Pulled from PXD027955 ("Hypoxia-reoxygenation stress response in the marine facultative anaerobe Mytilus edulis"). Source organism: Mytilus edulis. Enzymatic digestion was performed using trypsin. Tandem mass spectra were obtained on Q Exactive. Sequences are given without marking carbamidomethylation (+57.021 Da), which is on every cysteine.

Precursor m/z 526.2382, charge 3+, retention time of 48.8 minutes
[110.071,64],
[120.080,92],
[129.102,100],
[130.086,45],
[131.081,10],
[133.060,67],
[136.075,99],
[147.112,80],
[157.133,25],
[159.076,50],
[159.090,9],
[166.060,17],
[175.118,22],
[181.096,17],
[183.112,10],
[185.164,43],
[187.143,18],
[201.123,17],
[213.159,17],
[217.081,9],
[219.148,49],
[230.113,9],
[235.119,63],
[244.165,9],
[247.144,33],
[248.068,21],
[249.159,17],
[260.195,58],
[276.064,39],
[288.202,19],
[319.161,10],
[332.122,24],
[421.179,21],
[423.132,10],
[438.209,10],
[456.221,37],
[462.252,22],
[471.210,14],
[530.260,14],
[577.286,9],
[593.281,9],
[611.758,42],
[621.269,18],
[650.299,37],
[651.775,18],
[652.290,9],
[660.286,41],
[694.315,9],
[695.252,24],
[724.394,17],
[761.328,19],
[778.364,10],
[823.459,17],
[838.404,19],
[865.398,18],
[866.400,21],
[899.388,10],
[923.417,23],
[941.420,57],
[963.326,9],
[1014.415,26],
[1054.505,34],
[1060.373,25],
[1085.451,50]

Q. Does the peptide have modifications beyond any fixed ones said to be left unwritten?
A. No reportable modification.

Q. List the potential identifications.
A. TGVPHADCNYSDLK (very high, 99%)

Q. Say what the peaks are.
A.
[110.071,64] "H immonium",
[120.080,92] "?",
[129.102,100] "y1-H2O",
[130.086,45] "y1-NH3",
[131.081,10] "a2",
[133.060,67] "?",
[136.075,99] "Y immonium",
[147.112,80] "y1",
[157.133,25] "?",
[159.076,50] "b2",
[159.090,9] "?",
[166.060,17] "?",
[175.118,22] "?",
[181.096,17] "?",
[183.112,10] "?",
[185.164,43] "?",
[187.143,18] "?",
[201.123,17] "?",
[213.159,17] "?",
[217.081,9] "?",
[219.148,49] "?",
[230.113,9] "?",
[235.119,63] "?",
[244.165,9] "?",
[247.144,33] "?",
[248.068,21] "?",
[249.159,17] "?",
[260.195,58] "y2",
[276.064,39] "?",
[288.202,19] "?",
[319.161,10] "?",
[332.122,24] "?",
[421.179,21] "PHAD internal",
[423.132,10] "?",
[438.209,10] "?",
[456.221,37] "?",
[462.252,22] "y4",
[471.210,14] "?",
[530.260,14] "?",
[577.286,9] "?",
[593.281,9] "?",
[611.758,42] "y10^2+",
[621.269,18] "?",
[650.299,37] "?",
[651.775,18] "y11-NH3^2+",
[652.290,9] "?",
[660.286,41] "y11^2+",
[694.315,9] "?",
[695.252,24] "PHADCN internal",
[724.394,17] "?",
[761.328,19] "?",
[778.364,10] "?",
[823.459,17] "?",
[838.404,19] "?",
[865.398,18] "?",
[866.400,21] "?",
[899.388,10] "y7",
[923.417,23] "?",
[941.420,57] "?",
[963.326,9] "?",
[1014.415,26] "y8",
[1054.505,34] "?",
[1060.373,25] "?",
[1085.451,50] "y9"
Likely interfering peptide: DCFVIYQGHHGDK, 3+, precursor 525.91. Ions: b2 at 276.064, y3 at 319.161, b3 at 423.132, y4 at 456.221, y5 at 593.281, y6 at 650.299, y8 at 941.420, y9 at 1054.505